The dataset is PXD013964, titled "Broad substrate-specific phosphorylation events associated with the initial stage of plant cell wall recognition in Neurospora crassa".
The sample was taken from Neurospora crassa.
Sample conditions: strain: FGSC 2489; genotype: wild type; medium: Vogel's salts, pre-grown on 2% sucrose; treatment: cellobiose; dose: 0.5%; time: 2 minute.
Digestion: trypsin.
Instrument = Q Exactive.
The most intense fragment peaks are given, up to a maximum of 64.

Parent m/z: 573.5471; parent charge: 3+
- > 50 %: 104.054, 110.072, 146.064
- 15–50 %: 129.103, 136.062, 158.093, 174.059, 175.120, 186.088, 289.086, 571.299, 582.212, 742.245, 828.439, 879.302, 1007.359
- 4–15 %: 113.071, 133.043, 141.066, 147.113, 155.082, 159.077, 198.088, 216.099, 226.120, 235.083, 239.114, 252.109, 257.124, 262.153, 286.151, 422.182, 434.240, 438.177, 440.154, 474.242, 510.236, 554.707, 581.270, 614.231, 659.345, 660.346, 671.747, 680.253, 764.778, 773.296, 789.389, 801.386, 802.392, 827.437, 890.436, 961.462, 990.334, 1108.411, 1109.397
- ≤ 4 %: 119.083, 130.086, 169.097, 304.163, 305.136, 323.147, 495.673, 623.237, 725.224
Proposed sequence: (ac)-MDANHTQHC(cam)C(cam)C(cam)SR - 0.99
Mods: acetylation on the N-terminus, carbamidomethylation on C9, carbamidomethylation on C10 and carbamidomethylation on C11
Molecular formula: C63H99N25O24S4
Calculated mass: 1717.6178 Da
Share of listed intensity explained: 65%
Peak annotations: y1 175.120, y2 262.153, y3 422.182, y4 582.212, y5 742.245, y6 879.302, y6++ 440.154, y7 1007.359, y8 1108.411, y8++ 554.707, y9++ 623.237, y10++ 680.253, y12++ 773.296, b1 174.059, b2 289.086, y1-NH3 158.093, y5-NH3 725.224, y7-NH3 990.334, y7-NH3++ 495.673, y9-H2O++ 614.231, y10-NH3++ 671.747, y12-NH3++ 764.778, a1 146.064, int(AN) 186.088, int(HT) 239.114, int(NH) 252.109, int(ANH) 323.147, int(DANH) 438.177, imm. M 104.054, imm. H 110.072, imm. C(cam) 133.043